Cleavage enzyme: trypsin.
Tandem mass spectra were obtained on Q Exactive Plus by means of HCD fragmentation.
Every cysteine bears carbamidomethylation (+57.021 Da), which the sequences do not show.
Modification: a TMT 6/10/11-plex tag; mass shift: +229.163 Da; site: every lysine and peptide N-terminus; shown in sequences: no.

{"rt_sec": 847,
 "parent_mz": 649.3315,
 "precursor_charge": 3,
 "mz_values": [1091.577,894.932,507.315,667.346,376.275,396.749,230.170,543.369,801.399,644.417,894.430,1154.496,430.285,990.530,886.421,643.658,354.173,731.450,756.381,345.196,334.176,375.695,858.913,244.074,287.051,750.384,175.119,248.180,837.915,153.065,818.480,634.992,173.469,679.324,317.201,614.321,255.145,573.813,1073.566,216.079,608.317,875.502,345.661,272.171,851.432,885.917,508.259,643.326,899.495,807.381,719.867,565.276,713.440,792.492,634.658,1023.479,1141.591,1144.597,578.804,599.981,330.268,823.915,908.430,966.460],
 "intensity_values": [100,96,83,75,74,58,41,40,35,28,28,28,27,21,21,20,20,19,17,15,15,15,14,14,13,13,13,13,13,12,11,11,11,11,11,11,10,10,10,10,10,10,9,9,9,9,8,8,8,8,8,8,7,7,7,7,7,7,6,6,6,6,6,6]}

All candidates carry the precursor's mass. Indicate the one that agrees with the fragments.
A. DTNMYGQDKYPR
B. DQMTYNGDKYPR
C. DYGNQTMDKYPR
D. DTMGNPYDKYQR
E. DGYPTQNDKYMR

The peptide is DYGNQTMDKYPR (C). A count of matched b and y ions gives 9 for A, 9 for B, 15 for C, 3 for D and 4 for E.

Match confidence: almost certain
Ion assignments: y1 +R = 175.119, y2 +P = 272.171, y4 +KY = 792.492, y4^2 = 396.749, y10^2 = 719.867, y11^2 +Y = 801.399, b1 +D = 345.196, b2 +Y = 508.259, b3 +G = 565.276, b4 +N = 679.324, b5 +Q = 807.381, b6 +T = 908.430, b8 +MD = 1154.496, b9^2 +K = 756.381, b10^2 +Y = 837.915, y2-NH3 = 255.145, a1 = 317.201, precursor-H2O^3 = 643.326, precursor-NH3^3 = 643.658, tag ion = 230.170